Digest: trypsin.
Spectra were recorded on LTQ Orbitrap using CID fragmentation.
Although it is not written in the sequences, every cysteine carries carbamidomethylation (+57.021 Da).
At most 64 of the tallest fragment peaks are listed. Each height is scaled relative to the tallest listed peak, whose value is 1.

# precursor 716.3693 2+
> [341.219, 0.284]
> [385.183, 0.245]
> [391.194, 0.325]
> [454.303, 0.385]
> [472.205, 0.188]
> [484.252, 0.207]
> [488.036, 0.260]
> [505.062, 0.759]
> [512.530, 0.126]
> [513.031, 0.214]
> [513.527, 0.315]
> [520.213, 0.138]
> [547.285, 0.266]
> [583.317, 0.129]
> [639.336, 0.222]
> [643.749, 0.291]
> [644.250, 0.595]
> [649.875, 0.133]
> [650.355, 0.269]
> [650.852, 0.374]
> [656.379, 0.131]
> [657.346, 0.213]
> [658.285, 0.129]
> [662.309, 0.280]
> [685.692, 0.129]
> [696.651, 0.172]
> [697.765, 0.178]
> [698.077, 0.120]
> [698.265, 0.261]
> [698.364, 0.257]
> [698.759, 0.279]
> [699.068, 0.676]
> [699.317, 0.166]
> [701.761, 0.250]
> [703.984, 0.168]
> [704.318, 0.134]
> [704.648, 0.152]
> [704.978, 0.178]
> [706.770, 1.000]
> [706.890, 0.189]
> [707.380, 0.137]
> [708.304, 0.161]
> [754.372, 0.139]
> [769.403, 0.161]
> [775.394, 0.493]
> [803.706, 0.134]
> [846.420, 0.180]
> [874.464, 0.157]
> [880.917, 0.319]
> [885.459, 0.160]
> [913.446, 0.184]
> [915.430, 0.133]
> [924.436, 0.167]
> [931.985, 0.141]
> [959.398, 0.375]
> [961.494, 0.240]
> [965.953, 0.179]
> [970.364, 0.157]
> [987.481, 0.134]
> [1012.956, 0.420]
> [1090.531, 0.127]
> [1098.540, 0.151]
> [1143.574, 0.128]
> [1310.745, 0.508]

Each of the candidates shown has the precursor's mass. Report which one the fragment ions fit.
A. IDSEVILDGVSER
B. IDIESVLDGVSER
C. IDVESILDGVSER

B; IDIESVLDGVSER. Matched b and y ions: 6 for A, 9 for B and 6 for C.

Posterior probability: 0.99
Annotated peaks:
391.194 → y3 +SER
547.285 → y5 +GV
662.309 → y6 +D
775.394 → y7 +L
874.464 → y8 +V
961.494 → y9 +S
1090.531 → y10 +E
657.346 → b6
885.459 → b8 +LD
639.336 → b6-H2O